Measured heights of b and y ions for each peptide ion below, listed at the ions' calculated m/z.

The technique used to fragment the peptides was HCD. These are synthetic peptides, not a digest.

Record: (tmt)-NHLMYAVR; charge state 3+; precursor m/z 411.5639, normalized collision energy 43
175.119 : 31 y_1
241.140 : 9 b_2^2
274.187 : 5 y_2
297.682 : 2 b_3^2
344.213 : 100 b_1
345.224 : 20 y_3
481.272 : 46 b_2
508.288 : 16 y_4
594.356 : 2 b_3
639.328 : 11 y_5
752.412 : 1 y_6

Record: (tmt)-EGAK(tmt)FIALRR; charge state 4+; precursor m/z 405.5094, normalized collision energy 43
175.119 : 100 y_1
222.656 : 3 y_3^2
331.220 : 12 y_2
359.213 : 15 b_1
388.250 : 8 y_6^2
416.234 : 43 b_2
422.768 : 78 b_4^2
482.306 : 45 b_9^3
487.271 : 29 b_3
496.302 : 23 b_5^2
515.341 : 13 y_4
552.845 : 11 b_6^2
588.363 : 4 b_7^2
628.425 : 7 y_5
630.909 : 4 y_9^2

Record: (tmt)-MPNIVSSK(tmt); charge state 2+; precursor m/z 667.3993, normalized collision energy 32
361.211 : 100 b_1
376.276 : 10 y_1
458.263 : 2 b_2
463.308 : 12 y_2
487.298 : 8 y_7^2
550.340 : 36 y_3
572.306 : 7 b_3
649.408 : 28 y_4
685.390 : 12 b_4
762.492 : 7 y_5
784.459 : 11 b_5
871.491 : 4 b_6
876.535 : 5 y_6
958.523 : 2 b_7
973.588 : 94 y_7

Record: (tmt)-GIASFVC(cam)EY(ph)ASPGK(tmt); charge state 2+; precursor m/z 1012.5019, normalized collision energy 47
287.192 : 100 b_1
376.276 : 55 y_1
400.276 : 69 b_2
433.297 : 15 y_2
471.313 : 60 b_3
530.350 : 89 y_3
558.345 : 77 b_4
617.382 : 15 y_4
688.419 : 7 y_5
705.413 : 48 b_5
804.482 : 15 b_6
1093.555 : 7 b_8

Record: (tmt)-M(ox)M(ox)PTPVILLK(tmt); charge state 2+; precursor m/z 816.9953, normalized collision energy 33
376.276 : 94 y_1
377.206 : 49 b_1
489.360 : 52 y_2
524.241 : 35 b_2
602.444 : 52 y_3
628.896 : 7 y_9^2
715.528 : 34 y_4
722.341 : 17 b_4
911.649 : 100 y_6
918.463 : 9 b_6
1012.697 : 8 y_7
1031.547 : 10 b_7
1109.750 : 83 y_8
1144.631 : 6 b_8
1256.785 : 11 y_9

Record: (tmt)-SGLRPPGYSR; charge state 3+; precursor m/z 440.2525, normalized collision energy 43
175.119 : 100 y_1
262.151 : 10 y_2
290.148 : 24 y_5^2
317.202 : 19 b_1
322.208 : 15 b_4^2
338.674 : 12 y_6^2
370.734 : 6 b_5^2
374.224 : 90 b_2
425.214 : 6 y_3
447.772 : 10 b_7^2
482.236 : 31 y_4
487.308 : 44 b_3
501.778 : 3 y_9^2
529.303 : 2 b_8^2
572.819 : 7 b_9^2
579.289 : 71 y_5
676.341 : 50 y_6

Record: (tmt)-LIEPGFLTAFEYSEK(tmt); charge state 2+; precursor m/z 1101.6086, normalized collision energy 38
343.254 : 100 b_1
376.276 : 34 y_1
456.338 : 56 b_2
505.318 : 12 y_2
585.381 : 69 b_3
592.350 : 19 y_3
682.434 : 3 b_4
739.455 : 7 b_5
755.414 : 17 y_4
884.456 : 8 y_5
886.524 : 9 b_6
999.608 : 4 b_7
1031.525 : 9 y_6
1100.655 : 3 b_8
1102.562 : 8 y_7
1171.692 : 3 b_9
1203.609 : 8 y_8
1316.694 : 3 y_9
1318.761 : 1 b_10
1447.803 : 2 b_11
1463.762 : 2 y_10
1520.783 : 1 y_11
1617.836 : 7 y_12

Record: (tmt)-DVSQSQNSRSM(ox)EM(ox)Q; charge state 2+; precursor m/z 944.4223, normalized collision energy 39
147.076 : 8 y_1
294.112 : 4 y_2
345.197 : 100 b_1
444.266 : 33 b_2
531.298 : 22 b_3
616.315 : 14 b_9^2
659.356 : 21 b_4
659.831 : 6 b_10^2
733.349 : 1 b_11^2
746.388 : 12 b_5
797.870 : 3 b_12^2
874.447 : 13 b_6
988.490 : 8 b_7
1075.522 : 7 b_8

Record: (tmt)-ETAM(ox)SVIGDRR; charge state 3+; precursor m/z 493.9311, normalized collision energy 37
166.114 : 100 y_2^2
175.119 : 37 y_1
223.627 : 3 y_3^2
252.138 : 5 y_4^2
308.680 : 13 y_5^2
331.220 : 28 y_2
358.214 : 16 y_6^2
359.213 : 12 b_1
401.730 : 9 y_7^2
446.247 : 2 y_3
460.260 : 29 b_2
531.298 : 55 b_3
561.290 : 1 y_10^2
616.353 : 10 y_5
653.337 : 1 b_10^2
678.333 : 10 b_4
715.421 : 1 y_6
765.365 : 10 b_5
802.453 : 2 y_7
864.433 : 2 b_6
1149.566 : 2 b_9

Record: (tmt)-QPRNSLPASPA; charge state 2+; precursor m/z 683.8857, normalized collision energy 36
187.108 : 100 y_2
274.140 : 22 y_3
358.229 : 23 b_1
406.732 : 11 b_5^2
442.230 : 11 y_5
455.282 : 1 b_2
463.274 : 19 b_6^2
511.801 : 27 b_7^2
547.319 : 42 b_8^2
555.314 : 1 y_6
590.835 : 61 b_9^2
611.383 : 3 b_3
639.362 : 6 b_10^2
725.426 : 2 b_4
812.458 : 10 b_5
912.490 : 1 y_9
925.542 : 29 b_6
1009.543 : 35 y_10
1022.594 : 3 b_7
1093.632 : 21 b_8
1180.664 : 44 b_9

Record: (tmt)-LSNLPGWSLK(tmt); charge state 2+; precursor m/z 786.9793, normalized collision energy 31
343.254 : 20 b_1
376.276 : 20 y_1
430.286 : 13 b_2
489.360 : 7 y_2
544.329 : 27 b_3
576.392 : 13 y_3
657.413 : 67 b_4
762.471 : 7 y_4
916.545 : 100 y_6
997.567 : 7 b_7
1029.629 : 7 y_7
1143.672 : 7 y_8
1197.683 : 7 b_9
1230.704 : 20 y_9

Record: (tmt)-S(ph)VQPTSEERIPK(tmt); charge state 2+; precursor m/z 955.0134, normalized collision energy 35
376.276 : 28 y_1
397.169 : 22 b_1
473.328 : 100 y_2
586.413 : 15 y_3
624.296 : 20 b_3
643.369 : 36 y_9^2
662.311 : 4 b_9^2
707.399 : 14 y_10^2
742.514 : 27 y_4
756.933 : 20 y_11^2
767.379 : 5 b_11^2
871.556 : 40 y_5
1000.599 : 5 y_6
1087.631 : 8 y_7
1188.679 : 5 y_8
1285.731 : 82 y_9
1413.790 : 18 y_10
1512.858 : 9 y_11